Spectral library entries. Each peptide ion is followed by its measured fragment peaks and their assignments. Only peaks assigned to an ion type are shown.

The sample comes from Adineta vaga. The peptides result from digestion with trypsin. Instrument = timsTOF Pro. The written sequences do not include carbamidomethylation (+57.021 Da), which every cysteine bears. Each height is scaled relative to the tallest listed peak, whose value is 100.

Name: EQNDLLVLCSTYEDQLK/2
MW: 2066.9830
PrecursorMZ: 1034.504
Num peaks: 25
258.109 13 b2
469.169 67 b4-H2O
572.267 33 a5
582.256 49 b5-H2O
583.240 17 b5-NH3
600.263 39 b5
632.326 14 y5
695.340 30 b6-H2O
696.324 20 b6-NH3
713.349 60 b6
784.424 16 a7
794.400 20 b7-H2O
795.390 42 y6
812.411 100 b7
896.442 8 y7
897.441 12 y15-NH3^2
907.487 9 b8-H2O
908.467 13 b8-NH3
925.504 24 b8
960.969 12 y16-H2O^2
983.471 42 y8
1025.496 10 precursor-H2O^2
1143.495 71 y9
1256.583 63 y10
1355.652 40 y11
Certainty: 98%

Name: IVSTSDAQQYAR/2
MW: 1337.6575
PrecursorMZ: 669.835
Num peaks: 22
246.158 2 y2
383.230 4 b4-H2O
401.239 3 b4
409.223 8 y3
520.250 4 y9^2
537.276 8 y4
585.290 3 b6-H2O
613.290 3 y11^2
648.309 7 y5-NH3
660.837 5 precursor-H2O^2
661.320 6 precursor-NH3^2
665.334 19 y5
719.359 3 y6-NH3
736.372 33 y6
851.403 29 y7
920.429 3 y8-H2O
938.433 38 y8
1039.476 19 y9
1108.498 3 y10-H2O
1109.491 5 y10-NH3
1126.512 100 y10
1225.572 9 y11
Certainty: 99%

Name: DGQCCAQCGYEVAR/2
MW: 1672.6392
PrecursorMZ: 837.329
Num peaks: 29
246.155 22 y2
301.115 7 b3
345.225 23 y3
392.105 6 int(CCA)
433.152 11 a4
461.144 44 b4
474.266 51 y4
520.163 15 int(QCCA)
593.179 5 a5
621.178 28 b5
637.328 15 y5
675.182 6 b6-NH3
687.273 46 y11^2
692.214 34 b6
694.352 75 y6
742.295 11 y12-H2O^2
751.303 28 y12^2
803.257 9 b7-NH3
820.276 21 b7
828.814 24 precursor-NH3^2
854.385 100 y7
963.275 9 b8-NH3
980.304 9 b8
982.443 69 y8
1053.479 35 y9
1054.476 38 y9 iso1
1200.390 6 b10
1213.505 35 y10
1373.534 8 y11
Certainty: 99%

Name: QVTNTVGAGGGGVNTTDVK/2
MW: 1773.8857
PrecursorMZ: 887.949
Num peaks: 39
299.134 6 int(TNT-H2O)
312.157 6 b3-NH3
317.147 7 int(TNT)
329.181 6 b3
361.212 6 y3
416.217 11 int(VTNT)
443.227 13 b4
462.255 7 y4
526.266 14 b5-H2O
527.248 31 b5-NH3
544.271 59 b5
563.297 14 y5
607.318 5 y14-H2O^2
625.332 40 b6-H2O
643.342 39 b6
677.347 31 y6
683.338 15 b7-NH3
700.362 27 b7
753.386 9 b8-H2O
754.372 26 b8-NH3
765.877 5 y17-NH3^2
771.401 22 b8
774.388 22 y17^2
776.411 6 y7
811.385 5 b9-NH3
828.417 13 b9
833.437 9 y8
878.948 68 precursor-H2O^2
879.450 83 precursor-NH3^2
885.443 5 b10
947.478 27 y10
1004.496 63 y11
1075.535 20 y12
1098.551 6 b13
1132.557 100 y13
1231.631 13 y14
1232.633 14 y14 iso1
1332.679 5 y15
1547.768 6 y17
Certainty: 99%